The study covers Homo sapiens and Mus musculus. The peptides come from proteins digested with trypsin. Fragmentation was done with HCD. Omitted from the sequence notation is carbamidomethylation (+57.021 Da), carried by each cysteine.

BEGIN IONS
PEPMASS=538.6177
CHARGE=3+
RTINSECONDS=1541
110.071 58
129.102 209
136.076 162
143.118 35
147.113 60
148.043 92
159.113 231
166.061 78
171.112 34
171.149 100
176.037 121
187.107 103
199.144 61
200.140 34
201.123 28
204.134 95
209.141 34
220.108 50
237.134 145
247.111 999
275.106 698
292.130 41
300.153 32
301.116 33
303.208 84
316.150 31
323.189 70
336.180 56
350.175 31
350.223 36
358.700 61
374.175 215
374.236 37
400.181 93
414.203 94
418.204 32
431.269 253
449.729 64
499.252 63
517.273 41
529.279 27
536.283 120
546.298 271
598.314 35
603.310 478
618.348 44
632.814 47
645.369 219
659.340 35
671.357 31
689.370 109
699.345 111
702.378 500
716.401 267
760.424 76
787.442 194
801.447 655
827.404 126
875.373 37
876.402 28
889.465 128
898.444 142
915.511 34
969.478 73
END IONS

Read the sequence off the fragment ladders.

The neutral mass of the precursor (m/z 538.6177, 3+) is 1612.831 Da.

Stepping through the y ions from the C-terminus, beginning from water plus a proton (19.018):
y1 147.113: +128.095 = K
y2 303.208: +156.095 = R
y(n) 431.269: +128.061 = a gap that fits Q, or A + G (order open)
y(n) 546.298: +115.029 = D
y(n) 645.369: +99.071 = V
y(n) 716.401: +71.032 = A
y(n) 787.442: +71.041 = A
y(n) 915.511: +128.069 = Q
What remains between the final y ion and the whole peptide (MH+)? 698.33 = a gap (residues unknown)

b ions read from the N-terminal end; the starting point is a proton (1.007):
b2 237.134: +236.127 = a gap that fits H + V (order open)
b3 350.223: +113.089 = L/I
b(n) 536.283: +186.060 = a gap that fits W, or A + D, or E + G (order open)
b(n) 699.345: +163.062 = Y
b(n) 827.404: +128.059 = Q
b(n) 898.444: +71.040 = A
b(n) 969.478: +71.034 = A

Partial sequence: <236.127>L<186.060>YQAAVD<128.061>RK. Any L could be I.

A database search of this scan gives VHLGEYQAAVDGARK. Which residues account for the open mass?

236.127 = VH (calculated 236.127)
186.060 = GE (calculated 186.064)
128.061 = GA (calculated 128.059)
The whole peptide comes to 1612.832 Da, against 1612.831 measured.

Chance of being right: 99%
Marked peaks: H immonium 110.071, y1-H2O 129.102, Y immonium 136.076, y1 147.113, a2 209.141, b2 237.134, internal-LGE 300.153, y2 303.208, y6 2+ 323.189, b6 2+ 350.175, b3 350.223, y7 2+ 358.700, b7 2+ 414.203, y4 431.269, b8 2+ 449.729, y5-NH3 529.279, b5 536.283, y5 546.298, y12 2+ 632.814, y6 645.369, y13 2+ 689.370, b6 699.345, y7 716.401, y8 787.442, b7 827.404, b8 898.444, y9 915.511, b9 969.478